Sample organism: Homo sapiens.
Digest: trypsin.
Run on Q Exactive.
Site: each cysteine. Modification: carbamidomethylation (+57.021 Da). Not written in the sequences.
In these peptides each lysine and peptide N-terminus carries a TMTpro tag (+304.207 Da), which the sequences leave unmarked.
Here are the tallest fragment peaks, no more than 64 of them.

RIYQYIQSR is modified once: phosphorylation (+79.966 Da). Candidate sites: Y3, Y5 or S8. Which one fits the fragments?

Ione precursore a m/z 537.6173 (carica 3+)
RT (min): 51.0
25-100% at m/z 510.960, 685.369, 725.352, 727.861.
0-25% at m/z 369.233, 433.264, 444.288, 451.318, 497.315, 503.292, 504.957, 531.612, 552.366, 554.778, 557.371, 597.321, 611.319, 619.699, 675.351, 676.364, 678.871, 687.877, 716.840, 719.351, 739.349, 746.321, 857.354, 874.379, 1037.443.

Looking at b3(2+) at 369.233, y5 at 746.321 and y6 at 874.379, the match is with Y5, not with Y3. Putting the modification on Y5 matches b5(2+) at 554.778, b6(2+) at 611.319 and b7(2+) at 675.351; putting it on S8 does not. Y5 is the modified position, so the peptide reads RIYQY(+79.97)IQSR.

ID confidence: 99%
Assigned peaks: b3(2+) (369.233) | b4(2+) (433.264) | y4 (503.292) | prec-H3PO4(3+) (504.957) | prec-H2O(3+) (531.612) | b5(2+) (554.778) | b2-NH3 (557.371) | b6(2+) (611.319) | b7(2+) (675.351) | y5 (746.321) | y6-NH3 (857.354) | y6 (874.379) | y7 (1037.443)